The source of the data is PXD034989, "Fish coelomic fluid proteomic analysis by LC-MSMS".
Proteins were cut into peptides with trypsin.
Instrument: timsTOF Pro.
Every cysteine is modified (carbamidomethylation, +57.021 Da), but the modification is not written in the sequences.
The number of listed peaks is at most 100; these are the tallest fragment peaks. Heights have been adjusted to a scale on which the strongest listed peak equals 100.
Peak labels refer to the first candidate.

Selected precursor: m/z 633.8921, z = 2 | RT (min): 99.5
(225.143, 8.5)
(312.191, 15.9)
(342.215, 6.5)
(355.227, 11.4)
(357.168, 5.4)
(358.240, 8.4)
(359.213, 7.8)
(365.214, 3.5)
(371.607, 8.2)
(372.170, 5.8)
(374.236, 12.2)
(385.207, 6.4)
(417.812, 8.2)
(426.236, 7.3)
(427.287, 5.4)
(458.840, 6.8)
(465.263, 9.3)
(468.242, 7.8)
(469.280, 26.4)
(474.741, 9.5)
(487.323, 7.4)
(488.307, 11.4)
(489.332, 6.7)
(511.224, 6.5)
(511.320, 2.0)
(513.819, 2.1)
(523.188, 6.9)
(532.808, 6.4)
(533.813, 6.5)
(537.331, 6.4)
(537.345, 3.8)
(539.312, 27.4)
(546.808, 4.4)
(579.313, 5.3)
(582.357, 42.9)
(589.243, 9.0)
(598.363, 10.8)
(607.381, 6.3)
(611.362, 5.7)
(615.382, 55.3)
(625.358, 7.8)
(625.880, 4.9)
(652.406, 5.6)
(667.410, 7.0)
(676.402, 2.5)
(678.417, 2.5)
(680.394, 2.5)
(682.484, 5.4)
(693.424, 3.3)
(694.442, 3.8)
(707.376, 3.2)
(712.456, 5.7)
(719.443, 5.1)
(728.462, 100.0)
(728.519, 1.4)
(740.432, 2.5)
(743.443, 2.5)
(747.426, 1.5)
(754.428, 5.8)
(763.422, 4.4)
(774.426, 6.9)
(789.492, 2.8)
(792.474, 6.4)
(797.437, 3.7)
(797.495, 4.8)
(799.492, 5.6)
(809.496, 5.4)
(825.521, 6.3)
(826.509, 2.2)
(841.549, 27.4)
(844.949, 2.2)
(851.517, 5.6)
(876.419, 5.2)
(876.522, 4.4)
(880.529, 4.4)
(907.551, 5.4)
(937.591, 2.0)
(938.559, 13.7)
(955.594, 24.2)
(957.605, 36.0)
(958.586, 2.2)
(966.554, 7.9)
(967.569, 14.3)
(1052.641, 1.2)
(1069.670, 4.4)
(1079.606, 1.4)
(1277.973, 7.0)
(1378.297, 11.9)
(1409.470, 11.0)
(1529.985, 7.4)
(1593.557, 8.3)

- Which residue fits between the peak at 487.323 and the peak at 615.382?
  Observed difference: 128.059. Matching residue: glutamine (Q). Residue mass: 128.059.

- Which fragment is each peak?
  312.19	b_3
374.24	y_4
487.32	y_5
511.32	a_5
539.31	b_5
598.36	y_6-NH3
615.38	y_6
652.41	b_6
728.46	y_7
763.42	b_7-NH3
876.52	b_8-NH3
938.56	y_9-NH3
955.59	y_9
1052.64	y_10

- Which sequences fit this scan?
  TLPVQLQLGAVK
Chance of being right: 0.99

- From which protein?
  Alpha-tectorin (LOC113049725, A0A6P6K6V2, Carassius auratus), residues 410 to 421 (not unique: other genes encoding it, 20).

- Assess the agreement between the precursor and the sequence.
  The deviation from the calculated m/z of 633.8926 is -0.8 ppm.

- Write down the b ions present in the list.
  b3, b5 and b6.

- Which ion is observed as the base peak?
  m/z 728.462 is assigned as y_7, that is, the last 7 residues (LQLGAVK), charge 1+.